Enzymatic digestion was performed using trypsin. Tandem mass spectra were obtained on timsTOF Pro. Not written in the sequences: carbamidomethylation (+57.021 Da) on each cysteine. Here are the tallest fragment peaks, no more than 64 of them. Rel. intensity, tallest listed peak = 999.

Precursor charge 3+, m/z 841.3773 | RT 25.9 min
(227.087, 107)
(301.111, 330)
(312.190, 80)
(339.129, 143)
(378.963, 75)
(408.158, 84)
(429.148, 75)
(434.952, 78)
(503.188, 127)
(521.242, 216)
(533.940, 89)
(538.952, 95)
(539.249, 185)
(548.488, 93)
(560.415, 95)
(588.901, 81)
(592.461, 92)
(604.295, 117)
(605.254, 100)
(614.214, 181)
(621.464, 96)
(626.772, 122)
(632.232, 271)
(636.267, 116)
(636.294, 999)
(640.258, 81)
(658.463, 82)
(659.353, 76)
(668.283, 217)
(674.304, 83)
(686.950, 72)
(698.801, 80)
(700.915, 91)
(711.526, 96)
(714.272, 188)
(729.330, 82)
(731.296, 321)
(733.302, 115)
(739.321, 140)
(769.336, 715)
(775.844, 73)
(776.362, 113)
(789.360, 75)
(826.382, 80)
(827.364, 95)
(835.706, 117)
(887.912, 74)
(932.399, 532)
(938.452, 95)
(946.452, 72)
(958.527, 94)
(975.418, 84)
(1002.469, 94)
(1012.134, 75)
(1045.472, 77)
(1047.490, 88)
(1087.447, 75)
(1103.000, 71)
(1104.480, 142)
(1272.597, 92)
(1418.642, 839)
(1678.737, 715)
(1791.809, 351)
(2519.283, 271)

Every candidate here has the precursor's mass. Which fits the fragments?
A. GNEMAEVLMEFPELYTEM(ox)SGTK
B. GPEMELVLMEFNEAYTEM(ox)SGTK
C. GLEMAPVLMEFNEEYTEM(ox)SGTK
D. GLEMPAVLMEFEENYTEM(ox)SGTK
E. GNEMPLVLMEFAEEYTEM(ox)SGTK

A: GNEMAEVLMEFPELYTEM(ox)SGTK.

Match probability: 99%
Fragment ions: {"301.111": "b3+", "408.158": "MEF internal", "503.188": "b5+", "521.242": "y5-H2O+", "539.249": "y5+", "604.295": "y6-CH4SO+", "614.214": "b6-H2O+", "632.232": "b6+", "636.294": "y11++", "668.283": "y6+", "714.272": "b7-NH3+", "731.296": "b7+", "769.336": "y7+", "826.382": "b8-H2O+", "827.364": "b8-NH3+", "835.706": "precursor-NH3+++", "887.912": "y15-NH3++", "932.399": "y8+", "975.418": "b9+", "1045.472": "y9+", "1087.447": "b10-NH3+", "1103.000": "y19-NH3++", "1104.480": "b10+", "1418.642": "y12+", "1678.737": "y14+", "1791.809": "y15+"}